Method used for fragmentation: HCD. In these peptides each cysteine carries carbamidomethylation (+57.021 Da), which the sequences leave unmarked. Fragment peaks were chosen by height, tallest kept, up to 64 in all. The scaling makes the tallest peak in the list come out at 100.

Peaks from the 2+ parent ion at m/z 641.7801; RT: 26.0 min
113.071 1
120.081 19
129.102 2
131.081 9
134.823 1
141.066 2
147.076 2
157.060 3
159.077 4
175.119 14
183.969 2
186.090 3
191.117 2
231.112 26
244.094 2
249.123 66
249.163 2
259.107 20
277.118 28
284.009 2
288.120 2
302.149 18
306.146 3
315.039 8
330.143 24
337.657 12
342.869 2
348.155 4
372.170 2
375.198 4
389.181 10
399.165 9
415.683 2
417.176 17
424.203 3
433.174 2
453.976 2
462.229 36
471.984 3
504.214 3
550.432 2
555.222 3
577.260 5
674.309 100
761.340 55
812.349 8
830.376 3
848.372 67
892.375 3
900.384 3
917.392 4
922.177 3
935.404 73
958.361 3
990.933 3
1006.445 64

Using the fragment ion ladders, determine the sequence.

The uncharged mass of the precursor at m/z 641.7801 (2+) is 1281.546 Da.

The y ions, taken from the C-terminus, build up from water plus a proton (19.018):
y1 175.119: +156.101 = R
y3 375.198: +200.079 = a gap that may be A + E (this step gives no order)
y4 462.229: +87.031 = S
y5 577.260: +115.031 = D
y6 674.309: +97.049 = P
y7 761.340: +87.031 = S
y8 848.372: +87.032 = S
y9 935.404: +87.032 = S
y10 1006.445: +71.041 = A
How far from the last y ion to MH+? 276.11 = a gap that may be E + F (this step gives no order)

The b ions, taken from the N-terminus, build up from a proton (1.007):
b2 277.118: +276.111 = a gap that may be E + F (this step gives no order)
b3 348.155: +71.037 = A

Together the steps give [276.111]ASSSPDS[200.079]R, with each open stretch written as its mass.

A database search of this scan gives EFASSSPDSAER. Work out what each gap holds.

276.111: EF, 276.111 by calculation
200.079: AE, 200.080 by calculation
Total: 1281.547 Da calculated, 1281.546 Da from the precursor.

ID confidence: near certain
Matched peaks: y1+ +R = 175.119; y3+ +AE = 375.198; y4+ +S = 462.229; y5+ +D = 577.260; y6+ +P = 674.309; y6++ = 337.657; y7+ +S = 761.340; y8+ +S = 848.372; y9+ +S = 935.404; y10+ +A = 1006.445; b2+ +EF = 277.118; b3+ +A = 348.155; y7-H2O++ = 372.170; y8-H2O++ = 415.683; y9-H2O+ = 917.392; b2-H2O+ = 259.107; b3-H2O+ = 330.143; b4-H2O+ = 417.176; a2+ = 249.123; internal AS-CO = 131.081; internal AS-H2O = 141.066; internal AS = 159.077; internal SAE = 288.120; internal FAS = 306.146; Imm-F = 120.081